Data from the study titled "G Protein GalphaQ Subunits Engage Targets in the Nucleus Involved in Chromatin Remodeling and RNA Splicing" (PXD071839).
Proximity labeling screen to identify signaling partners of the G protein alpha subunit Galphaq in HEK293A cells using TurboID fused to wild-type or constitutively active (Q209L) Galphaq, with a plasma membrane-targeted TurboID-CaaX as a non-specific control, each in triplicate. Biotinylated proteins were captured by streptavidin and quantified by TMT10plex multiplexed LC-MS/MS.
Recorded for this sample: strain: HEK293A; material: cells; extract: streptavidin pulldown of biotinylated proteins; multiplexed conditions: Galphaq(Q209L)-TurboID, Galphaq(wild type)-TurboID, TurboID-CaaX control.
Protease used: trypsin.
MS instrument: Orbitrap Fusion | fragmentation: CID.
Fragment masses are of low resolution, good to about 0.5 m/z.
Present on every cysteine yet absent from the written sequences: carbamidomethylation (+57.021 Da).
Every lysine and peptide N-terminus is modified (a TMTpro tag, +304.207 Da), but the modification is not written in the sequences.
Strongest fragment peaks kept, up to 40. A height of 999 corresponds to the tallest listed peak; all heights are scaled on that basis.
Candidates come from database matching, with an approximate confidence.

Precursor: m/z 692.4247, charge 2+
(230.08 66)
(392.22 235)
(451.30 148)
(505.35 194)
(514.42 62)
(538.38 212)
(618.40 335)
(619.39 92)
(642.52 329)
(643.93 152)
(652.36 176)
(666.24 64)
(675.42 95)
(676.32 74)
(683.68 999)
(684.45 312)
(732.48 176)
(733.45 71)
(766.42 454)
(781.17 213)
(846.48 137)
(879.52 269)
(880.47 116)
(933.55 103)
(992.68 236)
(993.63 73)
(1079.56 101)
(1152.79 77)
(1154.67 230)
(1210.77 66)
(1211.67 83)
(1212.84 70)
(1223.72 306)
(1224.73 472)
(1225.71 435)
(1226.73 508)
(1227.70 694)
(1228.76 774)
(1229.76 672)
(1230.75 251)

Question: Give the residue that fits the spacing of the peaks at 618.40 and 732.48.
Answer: They sit 114.08 apart, and that matches asparagine (N) (residue mass 114.04).

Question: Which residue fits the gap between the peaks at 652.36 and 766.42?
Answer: Spacing 114.06 -> asparagine (N), residue mass 114.04.

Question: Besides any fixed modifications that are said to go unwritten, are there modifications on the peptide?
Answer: No, none.

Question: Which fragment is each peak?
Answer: 392.22 b1; 451.30 y1; 505.35 b2; 538.38 y2; 618.40 b3; 619.39 b3 isotope; 652.36 y3; 683.68 p-H2O(2+); 732.48 b4; 733.45 b4 isotope; 766.42 y4; 846.48 b5; 879.52 y5; 880.47 y5 isotope; 933.55 b6; 992.68 y6; 993.63 y6 isotope

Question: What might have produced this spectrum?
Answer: {"SLLNNSK": 0.99}

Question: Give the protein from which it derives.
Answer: Girdin (CCDC88A, Q3V6T2), residues 1273 to 1279.

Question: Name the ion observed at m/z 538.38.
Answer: The peak at m/z 538.38 is assigned to y2, which represents the last 2 residues (SK), charge 1+.